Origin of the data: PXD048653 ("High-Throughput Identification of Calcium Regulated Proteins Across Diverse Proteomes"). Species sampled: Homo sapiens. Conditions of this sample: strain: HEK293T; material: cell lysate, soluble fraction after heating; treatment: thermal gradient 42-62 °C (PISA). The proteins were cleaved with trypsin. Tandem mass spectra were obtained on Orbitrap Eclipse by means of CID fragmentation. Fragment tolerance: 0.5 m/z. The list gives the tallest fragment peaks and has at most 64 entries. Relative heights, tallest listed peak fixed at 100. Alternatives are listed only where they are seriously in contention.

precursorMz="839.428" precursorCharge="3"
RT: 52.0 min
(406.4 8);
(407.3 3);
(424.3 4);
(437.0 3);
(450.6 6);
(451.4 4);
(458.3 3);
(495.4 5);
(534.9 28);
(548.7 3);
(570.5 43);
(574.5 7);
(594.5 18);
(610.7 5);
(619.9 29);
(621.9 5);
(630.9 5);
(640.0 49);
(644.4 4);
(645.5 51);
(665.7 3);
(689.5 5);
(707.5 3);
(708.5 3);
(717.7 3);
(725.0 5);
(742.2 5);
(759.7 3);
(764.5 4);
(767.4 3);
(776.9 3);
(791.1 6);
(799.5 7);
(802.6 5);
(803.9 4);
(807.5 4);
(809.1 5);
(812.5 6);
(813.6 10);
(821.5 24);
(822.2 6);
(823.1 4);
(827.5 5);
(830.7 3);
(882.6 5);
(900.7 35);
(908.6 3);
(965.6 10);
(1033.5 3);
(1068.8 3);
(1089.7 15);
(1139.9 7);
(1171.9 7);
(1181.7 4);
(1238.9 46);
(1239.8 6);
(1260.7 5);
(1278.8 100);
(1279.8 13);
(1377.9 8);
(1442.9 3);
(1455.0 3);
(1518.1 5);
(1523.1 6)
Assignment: [TMTpro]-TPAAPASPAAVPSEGSGGSTTGWR
Match confidence: 99%
Molecular formula: C102[13C]7H171N29[15N]2O37
Explained intensity: 75%
Cleavages seen: 15 of 23
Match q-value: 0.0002
Protein: Major centromere autoantigen B (CENPB, P07199)
Protein's organism: Homo sapiens
Precursor neutral mass: 2515.262 Da
Order not shown by the fragments: P2-A3, P5-A6, P8-A9, S13-E14, S19-W23
Identified fragments:
406.4  b1
407.3  b1 13C
534.9  b9(2+)
570.5  b10(2+)
574.5  b3
619.9  b11(2+)
640.0  y13(2+)
645.5  b4
707.5  y6
725.0  y15(2+)
764.5  y7
809.1  y17(2+)
813.6  b6
821.5  y8
882.6  b7-H2O
900.7  b7
908.6  y9
965.6  y10
1068.8  b9
1139.9  b10
1171.9  b23(2+)
1181.7  y12
1238.9  b11
1239.8  b11 13C
1260.7  y13-H2O
1278.8  y13
1279.8  y13 13C
1377.9  y14